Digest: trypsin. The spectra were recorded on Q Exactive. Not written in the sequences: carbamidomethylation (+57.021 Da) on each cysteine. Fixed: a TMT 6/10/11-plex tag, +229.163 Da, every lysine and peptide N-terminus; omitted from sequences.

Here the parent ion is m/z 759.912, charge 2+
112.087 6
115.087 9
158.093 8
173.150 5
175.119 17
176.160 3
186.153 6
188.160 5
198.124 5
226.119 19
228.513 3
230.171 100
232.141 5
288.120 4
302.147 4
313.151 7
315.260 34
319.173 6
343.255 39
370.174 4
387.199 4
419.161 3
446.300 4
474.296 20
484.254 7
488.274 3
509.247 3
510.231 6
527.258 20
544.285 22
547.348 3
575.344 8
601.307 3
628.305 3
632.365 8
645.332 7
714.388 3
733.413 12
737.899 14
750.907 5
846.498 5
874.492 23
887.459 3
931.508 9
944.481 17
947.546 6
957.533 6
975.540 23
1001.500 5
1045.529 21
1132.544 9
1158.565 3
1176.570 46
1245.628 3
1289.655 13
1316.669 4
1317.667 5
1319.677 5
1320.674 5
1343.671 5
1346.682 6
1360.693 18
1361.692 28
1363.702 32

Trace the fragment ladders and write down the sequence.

Precursor (2+) at m/z 759.912: neutral mass 1517.809 Da.

y ladder (C-terminus first), start = water + proton (19.018):
y1 175.119: +156.101 = R
y2 232.141: +57.022 = G
y3 319.173: +87.032 = S
y5 544.285: +225.112 = a gap that may be P + Q (this step gives no order)
y6 645.332: +101.047 = T
y8 887.459: +242.127 = a gap that may be E + L/I (this step gives no order)
y9 944.481: +57.022 = G
y10 1045.529: +101.048 = T
y11 1176.570: +131.041 = M
Remainder from the last y ion to MH+: 342.25 = L/I with the terminal +229.16

b series, N-terminal end first, starting from the mass of a proton (1.007):
b1 343.255: +342.248 = L/I with the terminal +229.16
b2 474.296: +131.041 = M
b3 575.344: +101.048 = T
b4 632.365: +57.021 = G
b6 874.492: +242.127 = a gap that may be E + L/I (this step gives no order)
b7 975.540: +101.048 = T

Putting the steps together: LMTG{242.127}T{225.112}SGR. This is not a full sequence. L is written for L/I.

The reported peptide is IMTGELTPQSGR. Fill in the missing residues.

Gap 242.127 -> EL (242.127)
Gap 225.112 -> PQ (225.111)
Whole peptide: calculated 1517.807 Da, measured 1517.809.

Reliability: 0.99
Peak assignments: {"112.087": "immonium R-NH3", "158.093": "y1-NH3", "175.119": "y1", "198.124": "internal-PQ-CO", "226.119": "internal-PQ", "230.171": "tag ion", "232.141": "y2", "288.120": "internal-TGE", "302.147": "y3-NH3", "313.151": "internal-PQS", "315.260": "a1", "319.173": "y3", "343.255": "b1", "370.174": "internal-PQSG", "419.161": "internal-MTGE", "446.300": "a2", "474.296": "b2", "527.258": "y5-NH3", "544.285": "y5", "547.348": "a3", "575.344": "b3", "628.305": "y6-NH3", "632.365": "b4", "645.332": "y6", "750.907": "p-H2O(2+)", "846.498": "a6", "874.492": "b6", "887.459": "y8", "944.481": "y9", "947.546": "a7", "957.533": "b7-H2O", "975.540": "b7", "1045.529": "y10", "1158.565": "y11-H2O", "1176.570": "y11"}